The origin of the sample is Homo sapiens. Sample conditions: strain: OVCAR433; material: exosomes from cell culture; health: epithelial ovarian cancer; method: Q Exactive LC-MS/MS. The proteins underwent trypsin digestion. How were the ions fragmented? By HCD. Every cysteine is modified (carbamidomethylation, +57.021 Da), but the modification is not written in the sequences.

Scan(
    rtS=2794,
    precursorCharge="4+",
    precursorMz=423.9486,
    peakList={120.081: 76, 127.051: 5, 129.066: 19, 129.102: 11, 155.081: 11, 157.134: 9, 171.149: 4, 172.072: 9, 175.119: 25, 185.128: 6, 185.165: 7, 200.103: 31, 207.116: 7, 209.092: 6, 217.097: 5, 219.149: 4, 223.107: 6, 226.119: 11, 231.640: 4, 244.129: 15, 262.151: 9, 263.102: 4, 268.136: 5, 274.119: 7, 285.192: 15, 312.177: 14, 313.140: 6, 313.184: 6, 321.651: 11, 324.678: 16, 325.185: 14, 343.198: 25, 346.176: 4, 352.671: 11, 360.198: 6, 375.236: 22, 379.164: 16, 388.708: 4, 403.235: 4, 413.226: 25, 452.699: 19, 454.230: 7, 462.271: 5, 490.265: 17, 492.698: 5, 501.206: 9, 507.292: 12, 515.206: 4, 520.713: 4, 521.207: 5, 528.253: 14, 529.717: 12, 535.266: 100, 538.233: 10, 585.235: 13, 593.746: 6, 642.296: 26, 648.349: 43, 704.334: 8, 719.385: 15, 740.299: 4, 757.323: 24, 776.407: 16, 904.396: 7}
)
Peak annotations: imm F at 120.081, internal-GN at 172.072, y1 at 175.119, y3^2+ at 207.116, b2-H2O at 226.119, b2 at 244.129, internal-FD at 263.102, y2 at 312.177, y5-NH3^2+ at 313.140, y5^2+ at 321.651, b3-H2O at 325.185, b3 at 343.198, internal-KVF at 375.236, y6^2+ at 379.164, y3 at 413.226, y7^2+ at 452.699, a4 at 462.271, b4 at 490.265, y8-NH3^2+ at 501.206, y4 at 528.253, y9-NH3^2+ at 529.717, y9^2+ at 538.233, y10-NH3^2+ at 593.746, y5 at 642.296, y6-NH3 at 740.299, y6 at 757.323, y7 at 904.396
Candidate: DKVFQGNFDNDTHR - confident, 99%
Modified residues: none
Molecular formula: C72H105N23O25
From protein: EGF-like repeat and discoidin I-like domain-containing protein 3 (EDIL3, O43854)
Order not fixed by the main ion series: D1-K2, G6-N7